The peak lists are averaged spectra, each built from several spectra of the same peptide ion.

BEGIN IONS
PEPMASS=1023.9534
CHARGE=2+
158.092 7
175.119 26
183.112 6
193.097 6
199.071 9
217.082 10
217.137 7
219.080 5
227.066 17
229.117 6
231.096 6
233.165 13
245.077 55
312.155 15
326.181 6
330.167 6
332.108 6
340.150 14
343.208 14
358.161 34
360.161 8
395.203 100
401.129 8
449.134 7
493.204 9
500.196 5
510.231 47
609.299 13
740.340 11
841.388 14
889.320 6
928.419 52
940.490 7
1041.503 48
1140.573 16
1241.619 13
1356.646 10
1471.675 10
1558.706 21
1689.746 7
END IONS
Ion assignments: 158.092 = y1-NH3; 175.119 = y1; 217.082 = a2; 219.080 = int. MS; 227.066 = b2-H2O; 229.117 = int. DI; 245.077 = b2; 330.167 = a3; 332.108 = int. DDT; 340.150 = b3-H2O; 358.161 = b3; 360.161 = int. DIM; 395.203 = y3; 449.134 = int. MSDD; 493.204 = y4-NH3; 510.231 = y4; 609.299 = y5; 740.340 = y6; 841.388 = y7; 889.320 = b8-H2O; 928.419 = y8; 1041.503 = y9; 1140.573 = y10; 1241.619 = y11; 1356.646 = y12; 1471.675 = y13; 1558.706 = y14; 1689.746 = y15
Suggested sequence: EDIMSDDTVISTMVN(+0.98)GYR (99%)
Mods: deamidation on N15
Protein match: Probable Ni/Fe-hydrogenase 1 B-type cytochrome subunit (hyaC, P0AAM1)
Location: 205-222
Protein's organism: Escherichia coli
Order taken from the database: E1-D2, G16-Y17

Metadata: Sample origin: Escherichia coli. Fragmentation type: HCD.